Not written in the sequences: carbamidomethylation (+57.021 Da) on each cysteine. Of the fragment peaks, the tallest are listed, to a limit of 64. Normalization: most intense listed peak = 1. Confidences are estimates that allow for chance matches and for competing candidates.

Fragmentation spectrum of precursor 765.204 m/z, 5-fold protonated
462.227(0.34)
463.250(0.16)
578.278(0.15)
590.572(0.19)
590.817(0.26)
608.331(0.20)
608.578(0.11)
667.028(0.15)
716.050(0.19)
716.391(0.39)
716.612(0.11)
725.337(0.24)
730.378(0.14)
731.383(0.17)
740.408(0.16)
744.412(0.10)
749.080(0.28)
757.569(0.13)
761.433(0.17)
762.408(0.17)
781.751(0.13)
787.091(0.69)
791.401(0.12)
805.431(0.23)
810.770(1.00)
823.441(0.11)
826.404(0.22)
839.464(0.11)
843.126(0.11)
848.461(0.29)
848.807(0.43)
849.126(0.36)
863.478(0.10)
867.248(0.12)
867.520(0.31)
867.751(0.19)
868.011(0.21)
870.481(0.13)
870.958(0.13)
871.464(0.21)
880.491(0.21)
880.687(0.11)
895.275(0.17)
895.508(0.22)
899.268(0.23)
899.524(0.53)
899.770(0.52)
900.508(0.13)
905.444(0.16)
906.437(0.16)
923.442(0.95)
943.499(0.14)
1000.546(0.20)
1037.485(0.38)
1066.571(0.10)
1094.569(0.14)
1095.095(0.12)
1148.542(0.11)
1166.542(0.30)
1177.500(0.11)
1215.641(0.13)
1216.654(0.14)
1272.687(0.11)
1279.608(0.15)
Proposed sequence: NKGGVAVKAHQVKNHMWIFVNALIENPTFDSQTK (fairly confident)
Theoretical neutral mass: 3820.9835 Da
Bond coverage: 14 of 33
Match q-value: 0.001
Taxon: Mus musculus
Order taken from the database: N1-W17, S31-K34
Peak annotations: y8++ 462.23; y4 463.25; y5 578.28; b18+++ 667.03; b19+++ 716.05; b19+++ M+1 716.39; y6 725.34; b20+++ 749.08; b21+++ 787.09; b22+++ 810.77; y7 826.40; b23+++ 848.46; y8-H2O 905.44; y8 923.44; b17++ 943.50; y9 1037.49; y10 1166.54; b22++ 1215.64; y11 1279.61

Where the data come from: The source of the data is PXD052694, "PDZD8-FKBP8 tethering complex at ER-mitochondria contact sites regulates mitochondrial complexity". Biological source: Mus musculus. Experimental condition: strain: Neuro2a; material: cells; genotype: Pdzd8-V5-TurboID knock-in; treatment: biotin; dose: 50 µM; time: 30 min; medium: DMEM complete; extract: streptavidin-enriched biotinylated peptides. Digestion of the proteins employed trypsin. For these measurements the instrument was Q Exactive.